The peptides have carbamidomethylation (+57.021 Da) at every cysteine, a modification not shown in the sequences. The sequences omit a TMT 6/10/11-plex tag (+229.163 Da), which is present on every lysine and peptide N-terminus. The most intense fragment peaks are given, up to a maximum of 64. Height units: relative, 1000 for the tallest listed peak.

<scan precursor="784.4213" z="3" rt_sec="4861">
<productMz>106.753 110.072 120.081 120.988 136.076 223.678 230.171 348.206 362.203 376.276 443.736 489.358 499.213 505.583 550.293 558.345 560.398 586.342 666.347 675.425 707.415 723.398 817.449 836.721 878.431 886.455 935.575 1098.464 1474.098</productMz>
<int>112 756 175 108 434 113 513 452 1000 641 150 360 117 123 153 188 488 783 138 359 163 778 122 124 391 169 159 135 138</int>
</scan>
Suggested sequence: LNEHYVNTTDFLDAIK - 0.99
Elemental formula: C101[13C]8H169N23[15N]2O32
Mass error: -6.5 ppm
Share of listed intensity explained: 76%
Bond coverage: 9 of 15
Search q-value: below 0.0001
Residues whose order the peaks leave open: L1-E3, V6-N7, T8-D10, F11-L12
Labelled peaks:
* 362.203 = b4²⁺
* 586.342 = b3
* 723.398 = b4
* 110.072 = Imm-H
* 376.276 = y1
* 230.171 = tag ion
* 560.398 = y3
* 136.076 = Imm-Y
* 489.358 = y2
* 675.425 = y4
* 558.345 = a3
* 120.081 = Imm-F
* 886.455 = b5
* 935.575 = y6
* 550.293 = b7²⁺
* 443.736 = b5²⁺

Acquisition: Source organism: Danio rerio. Experimental condition: material: testis; time: 21 days exposure. The proteins were cleaved with trypsin. The instrument in this experiment was Q Exactive.